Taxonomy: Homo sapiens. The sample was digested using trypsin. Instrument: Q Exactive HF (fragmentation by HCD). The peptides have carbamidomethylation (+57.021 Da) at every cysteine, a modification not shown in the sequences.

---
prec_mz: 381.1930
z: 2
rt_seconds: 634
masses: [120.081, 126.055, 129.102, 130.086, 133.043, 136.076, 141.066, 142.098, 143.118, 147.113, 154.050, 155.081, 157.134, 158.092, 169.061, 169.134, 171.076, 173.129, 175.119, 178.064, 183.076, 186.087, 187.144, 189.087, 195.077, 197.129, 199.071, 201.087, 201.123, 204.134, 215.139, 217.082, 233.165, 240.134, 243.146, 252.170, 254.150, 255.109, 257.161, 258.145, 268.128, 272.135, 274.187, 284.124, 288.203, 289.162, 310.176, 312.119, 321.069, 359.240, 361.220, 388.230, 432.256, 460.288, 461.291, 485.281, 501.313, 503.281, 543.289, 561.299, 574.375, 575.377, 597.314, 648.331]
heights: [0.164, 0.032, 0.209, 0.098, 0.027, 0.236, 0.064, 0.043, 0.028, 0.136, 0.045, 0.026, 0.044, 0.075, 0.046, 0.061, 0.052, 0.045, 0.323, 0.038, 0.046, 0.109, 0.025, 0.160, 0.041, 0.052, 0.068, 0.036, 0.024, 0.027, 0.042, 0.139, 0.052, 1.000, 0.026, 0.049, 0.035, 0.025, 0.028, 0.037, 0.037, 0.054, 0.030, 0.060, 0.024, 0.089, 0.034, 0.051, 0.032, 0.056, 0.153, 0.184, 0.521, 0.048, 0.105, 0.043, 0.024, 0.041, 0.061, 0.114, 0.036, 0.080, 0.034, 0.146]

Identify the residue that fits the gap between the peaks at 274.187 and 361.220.
The match is serine (S): gap 87.033, residue mass 87.032.

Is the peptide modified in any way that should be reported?
Yes, the peptide bears acetylation on the N-terminus.

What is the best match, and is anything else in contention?
[+42.0106]-ASEASVR
Reliability: confident, 99%

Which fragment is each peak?
mz,ion
240.134,ASV-H2O internal
432.256,y4
175.119,y1
361.220,y3
648.331,y6
561.299,y5
158.092,y1-NH3
543.289,y5-H2O
312.119,b3-H2O
183.076,b2-H2O
258.145,ASV internal
201.087,b2
274.187,y2
257.161,y2-NH3